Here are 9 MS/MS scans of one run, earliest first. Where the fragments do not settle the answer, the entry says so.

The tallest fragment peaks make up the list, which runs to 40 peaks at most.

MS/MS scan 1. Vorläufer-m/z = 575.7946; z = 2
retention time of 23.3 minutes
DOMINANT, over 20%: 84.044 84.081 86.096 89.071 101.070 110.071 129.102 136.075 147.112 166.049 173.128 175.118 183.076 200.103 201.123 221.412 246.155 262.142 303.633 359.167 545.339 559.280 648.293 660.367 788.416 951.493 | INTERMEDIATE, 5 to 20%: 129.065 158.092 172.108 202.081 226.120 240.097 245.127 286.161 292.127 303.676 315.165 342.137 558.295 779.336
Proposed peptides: {"AQYQDK[Carboxymethyl]LAR": "likely"}
Measured neutral mass: 1149.575 Da
Assigned peaks:
175.118,y1
246.155,y2
545.339,y4
660.367,y5
951.493,y7
200.103,b2
158.092,y1-NH3
183.076,b2-NH3
172.108,a2
292.127,int(QY)
84.044,imm Q-NH3
86.096,imm L/I
101.070,imm Q
136.075,imm Y

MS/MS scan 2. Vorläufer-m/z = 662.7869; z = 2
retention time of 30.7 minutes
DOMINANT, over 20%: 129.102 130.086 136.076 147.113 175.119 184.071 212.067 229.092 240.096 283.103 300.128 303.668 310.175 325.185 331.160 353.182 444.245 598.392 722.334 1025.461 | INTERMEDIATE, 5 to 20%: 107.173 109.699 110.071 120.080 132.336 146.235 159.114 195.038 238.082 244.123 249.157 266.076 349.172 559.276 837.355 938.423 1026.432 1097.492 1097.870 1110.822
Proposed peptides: {"NNASTDYDLSD[Dehydrated]K": "likely", "NNASTDYDLS[Dehydrated]DK": "unlikely"}
The peaks do not settle the modification site.
Measured neutral mass: 1323.559 Da
Assigned peaks, taking the likeliest candidate:
147.113,y1
331.160,y3
444.245,y4
559.276,y5
722.334,y6
837.355,y7
938.423,y8
1025.461,y9
229.092,b2
300.128,b3
129.102,y1-H2O
130.086,y1-NH3
212.067,b2-NH3
283.103,b3-NH3
136.076,imm Y

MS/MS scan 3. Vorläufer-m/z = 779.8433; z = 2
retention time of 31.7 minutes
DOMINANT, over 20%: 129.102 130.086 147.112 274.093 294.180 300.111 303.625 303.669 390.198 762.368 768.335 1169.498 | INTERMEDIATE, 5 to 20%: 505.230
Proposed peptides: {"C[Pyro-carbamidomethyl]RPLEENTADNEK": "possible"}
Measured neutral mass: 1557.672 Da
Assigned peaks:
147.112,y1
390.198,y3
505.230,y4
300.111,b2
768.335,b6
1169.498,b10
129.102,y1-H2O
130.086,y1-NH3

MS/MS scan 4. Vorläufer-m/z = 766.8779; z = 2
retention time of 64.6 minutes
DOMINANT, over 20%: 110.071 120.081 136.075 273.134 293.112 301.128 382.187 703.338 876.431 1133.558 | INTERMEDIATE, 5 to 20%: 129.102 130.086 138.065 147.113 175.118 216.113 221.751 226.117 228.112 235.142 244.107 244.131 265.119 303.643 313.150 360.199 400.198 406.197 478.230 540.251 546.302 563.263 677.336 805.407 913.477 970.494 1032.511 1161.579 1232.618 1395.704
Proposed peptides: {"HYVYGPLPQSFD[Dehydrated]K": "probable"}
Bond coverage: 9 of 12
Measured neutral mass: 1531.741 Da
Order not shown by the fragments: P6-L7, P8-Q9, S10-F11
Assigned peaks:
147.113,y1
244.131,y2
478.230,y4
703.338,y6
913.477,y8
970.494,y9
1133.558,y10
1232.618,y11
1395.704,y12
301.128,b2
400.198,b3
563.263,b4
129.102,y1-H2O
130.086,y1-NH3
226.117,y2-H2O
382.187,b3-H2O
273.134,a2
313.150,int(PQS)
110.071,imm H
120.081,imm F
136.075,imm Y

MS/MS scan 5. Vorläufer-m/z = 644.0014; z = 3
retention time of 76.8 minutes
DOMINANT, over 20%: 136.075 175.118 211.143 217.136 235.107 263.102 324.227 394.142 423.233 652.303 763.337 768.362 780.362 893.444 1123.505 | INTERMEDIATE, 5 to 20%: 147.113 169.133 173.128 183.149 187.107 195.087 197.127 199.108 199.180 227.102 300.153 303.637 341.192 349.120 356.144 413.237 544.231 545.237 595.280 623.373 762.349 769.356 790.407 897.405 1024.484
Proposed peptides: {"PLLIGELAPEEPSQDHGK": "probable"}
Bond coverage: 8 of 17
Measured neutral mass: 1928.982 Da
Order not shown by the fragments: P1-L2, I4-E6, L7-A8, P9-E10, P12-D15, H16-G17
Assigned peaks:
147.113,y1
341.192,y3
768.362,y7
897.405,y8
1123.505,y10
211.143,b2
324.227,b3
623.373,b6
187.107,y2-NH3
183.149,a2
300.153,int(IGE)
356.144,int(PEE)
413.237,int(LIGE)

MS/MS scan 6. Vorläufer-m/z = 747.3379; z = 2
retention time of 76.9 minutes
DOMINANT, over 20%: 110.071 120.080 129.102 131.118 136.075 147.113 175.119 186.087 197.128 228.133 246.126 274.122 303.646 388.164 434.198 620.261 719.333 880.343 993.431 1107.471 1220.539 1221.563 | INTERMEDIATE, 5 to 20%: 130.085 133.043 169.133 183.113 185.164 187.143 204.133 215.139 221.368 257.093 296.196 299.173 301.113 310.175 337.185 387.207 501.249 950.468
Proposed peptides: unassigned
Measured neutral mass: 1492.661 Da

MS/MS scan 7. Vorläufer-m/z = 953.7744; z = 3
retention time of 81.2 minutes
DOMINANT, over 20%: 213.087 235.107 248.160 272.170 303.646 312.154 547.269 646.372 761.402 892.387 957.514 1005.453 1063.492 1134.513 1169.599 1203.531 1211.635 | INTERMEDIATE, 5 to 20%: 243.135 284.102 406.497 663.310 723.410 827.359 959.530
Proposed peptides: {"RQFDEESLESFSSM[Oxidation]PDPVDPTTVTK at M+1": "probable"}
Bond coverage: 9 of 24
Measured neutral mass: 2858.301 Da (M+1 peak)
Order not shown by the fragments: R1-D4, E5-S7, S10-M14, P15-D16, P17-V18, P20-V23, T24-K25
Assigned peaks:
248.160,y2
646.372,y6
761.402,y7
957.514,y9
1169.599,y11
547.269,b4
892.387,b7
1005.453,b8
1134.513,b9
1203.531,b10-H2O
213.087,int(PD)
235.107,int(SF)
243.135,int(LE)
312.154,int(DPV)

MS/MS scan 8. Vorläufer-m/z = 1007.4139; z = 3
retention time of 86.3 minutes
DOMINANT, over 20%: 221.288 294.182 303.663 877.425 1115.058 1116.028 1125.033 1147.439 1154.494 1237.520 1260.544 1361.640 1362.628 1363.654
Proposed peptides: {"DSGKDQEEEEIEDTLM[Oxidation]DTEEQEEFK at M+1": "possible"}
Measured neutral mass: 3019.220 Da (M+1 peak)
Assigned peaks:
294.182,y2
1154.494,y9
1147.439,b10
1260.544,b11
1237.520,y10-CH4SO

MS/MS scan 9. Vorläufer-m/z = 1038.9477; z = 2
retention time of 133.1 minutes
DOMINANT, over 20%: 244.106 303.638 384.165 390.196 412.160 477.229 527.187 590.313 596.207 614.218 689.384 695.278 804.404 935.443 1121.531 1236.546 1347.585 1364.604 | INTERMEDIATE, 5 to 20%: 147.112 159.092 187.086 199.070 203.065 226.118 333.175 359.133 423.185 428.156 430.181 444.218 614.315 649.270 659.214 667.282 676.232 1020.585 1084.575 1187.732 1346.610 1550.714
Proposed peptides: {"EGGWD[Dehydrated]SVQDWMDVLSGGEK": "probable"}
Bond coverage: 13 of 18
Measured neutral mass: 2075.881 Da
Order not shown by the fragments: E1-D5, G17-E18
Assigned peaks:
147.112,y1
333.175,y3
390.196,y4
477.229,y5
590.313,y6
689.384,y7
804.404,y8
935.443,y9
1121.531,y10
1236.546,y11
1364.604,y12
1550.714,y14
527.187,b5
614.218,b6
1346.610,y12-H2O
1347.585,y12-NH3
412.160,b4-H2O
596.207,b6-H2O
695.278,b7-H2O
244.106,int(GW)
428.156,int(GWD[Dehydrated]S)
159.092,imm W

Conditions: Organisms in this study: Caenorhabditis elegans and Homo sapiens. The protein sample was treated with trypsin for digestion. Acquisition: HCD on Q Exactive HF.